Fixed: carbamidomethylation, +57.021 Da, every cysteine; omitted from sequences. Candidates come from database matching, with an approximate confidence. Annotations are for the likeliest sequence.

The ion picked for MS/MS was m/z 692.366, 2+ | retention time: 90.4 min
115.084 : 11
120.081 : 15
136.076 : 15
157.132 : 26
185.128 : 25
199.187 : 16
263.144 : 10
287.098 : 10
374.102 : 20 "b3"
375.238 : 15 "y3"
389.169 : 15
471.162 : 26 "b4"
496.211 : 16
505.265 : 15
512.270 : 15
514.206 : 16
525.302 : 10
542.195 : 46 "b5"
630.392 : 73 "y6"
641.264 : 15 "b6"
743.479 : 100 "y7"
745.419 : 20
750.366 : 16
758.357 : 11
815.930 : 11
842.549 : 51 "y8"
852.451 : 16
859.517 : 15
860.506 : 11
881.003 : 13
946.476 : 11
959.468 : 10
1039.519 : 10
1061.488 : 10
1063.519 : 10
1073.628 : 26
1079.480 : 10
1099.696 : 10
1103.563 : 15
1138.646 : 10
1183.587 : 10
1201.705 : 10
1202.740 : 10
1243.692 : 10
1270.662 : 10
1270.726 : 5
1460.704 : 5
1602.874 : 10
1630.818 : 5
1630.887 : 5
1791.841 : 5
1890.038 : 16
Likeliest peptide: [Gln->pyro-Glu]-QM[Oxidation]DPAVIAAIISR, probability 99%
Calculated monoisotopic mass: 1382.7228 Da
Intensity explained: 39%
Bonds covered: 6 of 12
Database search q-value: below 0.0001
Measured neutral mass: 1382.717 Da
Residues whose order the peaks leave open: Q1-D3, A8-I10, I11-R13

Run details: Sample source (organism): Cyprinus carpio. Experimental condition: material: skin mucus; treatment: non-exposed control; group: non-exposed control. The digestion used trypsin. Measurements were performed with TripleTOF 5600 as the instrument.